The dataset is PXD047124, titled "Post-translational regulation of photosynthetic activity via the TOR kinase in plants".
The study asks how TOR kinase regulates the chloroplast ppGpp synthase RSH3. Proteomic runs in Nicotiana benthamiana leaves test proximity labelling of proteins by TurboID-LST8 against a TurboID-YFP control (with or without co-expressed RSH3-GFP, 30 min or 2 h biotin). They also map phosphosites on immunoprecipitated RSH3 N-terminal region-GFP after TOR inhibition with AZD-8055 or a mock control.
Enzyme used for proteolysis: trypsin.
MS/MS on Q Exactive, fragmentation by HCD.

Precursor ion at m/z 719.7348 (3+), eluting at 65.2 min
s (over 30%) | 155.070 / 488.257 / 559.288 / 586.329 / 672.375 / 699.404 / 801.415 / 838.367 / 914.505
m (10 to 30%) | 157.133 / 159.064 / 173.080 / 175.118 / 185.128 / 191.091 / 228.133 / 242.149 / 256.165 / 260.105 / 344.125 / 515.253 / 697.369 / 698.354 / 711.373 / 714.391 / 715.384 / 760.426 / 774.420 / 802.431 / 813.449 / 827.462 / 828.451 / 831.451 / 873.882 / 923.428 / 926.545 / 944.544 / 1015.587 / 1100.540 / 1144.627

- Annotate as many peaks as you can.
  175.118 -> y(1), 488.257 -> y(5), 559.288 -> y(6), 672.375 -> y(7), 801.415 -> y(8), 914.505 -> y(9), 699.404 -> y(14)++, 185.128 -> b(2), 256.165 -> b(3), 760.426 -> b(7), 944.544 -> b(9), 1015.587 -> b(10), 1144.627 -> b(11), 926.545 -> b(9)-H2O, 157.133 -> a(2), 242.149 -> int AAV

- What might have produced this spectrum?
  LAAVLEYLAAEVLELAGNAAR [very strong]

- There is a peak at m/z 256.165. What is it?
  The peak at m/z 256.165 belongs to b(3), i.e. the first 3 residues (LAA), charge 1+.

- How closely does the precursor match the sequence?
  Against the calculated m/z of 719.7353, the error is -0.7 ppm.

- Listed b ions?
  b2, b3, b7, b9, b10 and b11.

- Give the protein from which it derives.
  Histone H2A (LOC104247388, A0A1U7YID1, Nicotiana sylvestris), residues 60 to 80; it is shared, with other genes numbering 8.